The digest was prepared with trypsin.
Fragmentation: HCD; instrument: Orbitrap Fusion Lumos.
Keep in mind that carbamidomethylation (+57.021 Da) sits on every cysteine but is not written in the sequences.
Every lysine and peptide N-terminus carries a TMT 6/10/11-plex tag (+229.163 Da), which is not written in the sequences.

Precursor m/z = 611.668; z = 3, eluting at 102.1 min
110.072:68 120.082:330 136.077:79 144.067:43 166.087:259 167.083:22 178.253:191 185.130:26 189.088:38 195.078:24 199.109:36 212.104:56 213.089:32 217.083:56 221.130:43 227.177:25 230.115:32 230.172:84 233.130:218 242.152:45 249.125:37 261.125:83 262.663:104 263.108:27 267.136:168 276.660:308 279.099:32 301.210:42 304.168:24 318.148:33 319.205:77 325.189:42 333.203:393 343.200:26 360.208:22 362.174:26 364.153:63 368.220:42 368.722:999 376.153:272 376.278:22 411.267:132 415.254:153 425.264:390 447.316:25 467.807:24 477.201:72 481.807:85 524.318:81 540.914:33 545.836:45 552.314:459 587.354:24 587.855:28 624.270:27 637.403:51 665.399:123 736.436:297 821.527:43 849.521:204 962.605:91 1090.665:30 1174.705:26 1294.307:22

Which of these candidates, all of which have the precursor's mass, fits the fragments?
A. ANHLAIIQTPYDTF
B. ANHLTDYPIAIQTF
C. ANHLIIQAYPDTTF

A, which is ANHLAIIQTPYDTF. b and y ions matched: 16 for A, 8 for B and 10 for C.

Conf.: very strong, 99%
What each peak is:
110.072  imm H
120.082  imm F
136.077  imm Y
166.087  y1
185.130  int(LA)
189.088  int(DT-CO)
199.109  int(TP)
212.104  int(QT-H2O)
217.083  int(DT)
227.177  int(II)
230.115  int(QT)
230.172  intact tag
233.130  int(PY-CO)
242.152  int(IQ)
249.125  y2-H2O
261.125  int(PY)
267.136  y2
276.660  b3^2
279.099  int(YD)
301.210  b1
325.189  int(IQT-H2O)
333.203  b4^2
343.200  int(IQT)
360.208  b5-NH3^2
362.174  int(TPY)
364.153  y3-H2O
368.722  b5^2
376.153  int(PYD)
415.254  b2
425.264  b6^2
477.201  int(TPYD)
481.807  b7^2
524.318  a3
545.836  b8^2
552.314  b3
587.354  b9-H2O^2
587.855  b9-H2O^2+i
624.270  y5-H2O
637.403  a4
665.399  b4
736.436  b5
821.527  a6
849.521  b6
962.605  b7
1090.665  b8